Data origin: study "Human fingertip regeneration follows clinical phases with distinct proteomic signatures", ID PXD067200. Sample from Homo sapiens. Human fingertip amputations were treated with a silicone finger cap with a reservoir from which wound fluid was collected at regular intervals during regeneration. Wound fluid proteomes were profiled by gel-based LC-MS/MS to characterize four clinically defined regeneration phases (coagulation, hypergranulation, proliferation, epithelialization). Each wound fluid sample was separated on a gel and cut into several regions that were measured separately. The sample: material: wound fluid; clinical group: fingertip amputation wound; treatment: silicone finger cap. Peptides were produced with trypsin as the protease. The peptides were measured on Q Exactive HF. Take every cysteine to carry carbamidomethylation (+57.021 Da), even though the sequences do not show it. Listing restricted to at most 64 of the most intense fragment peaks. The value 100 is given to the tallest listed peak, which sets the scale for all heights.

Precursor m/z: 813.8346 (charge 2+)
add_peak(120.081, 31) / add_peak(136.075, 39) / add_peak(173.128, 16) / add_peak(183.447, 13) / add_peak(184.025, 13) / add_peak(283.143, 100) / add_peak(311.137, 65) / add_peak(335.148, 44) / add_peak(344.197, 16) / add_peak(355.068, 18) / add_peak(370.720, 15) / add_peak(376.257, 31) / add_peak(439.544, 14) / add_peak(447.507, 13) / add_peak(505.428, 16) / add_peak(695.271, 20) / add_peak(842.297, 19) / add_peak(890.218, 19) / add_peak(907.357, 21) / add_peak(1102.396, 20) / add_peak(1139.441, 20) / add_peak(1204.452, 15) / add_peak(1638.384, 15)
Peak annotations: 283.143 a2+, 311.137 b2+, 335.148 y2+, 136.075 imm(Y), 120.081 imm(F), 907.357 y8-CH4SO+, 1139.441 y10-CH4SO+, 1102.396 y9+, 695.271 y6+, 842.297 y7+
Leading candidate: YFLTMEM(+15.99)GSTDCR (0.80) / YFLTM(+15.99)EMGSTDCR (0.10)
The fragments leave the site open.
Source protein: Cystatin-M (CST6, Q15828); Location: 87-99; Protein's organism: Homo sapiens; Neutral mass: 1625.655 Da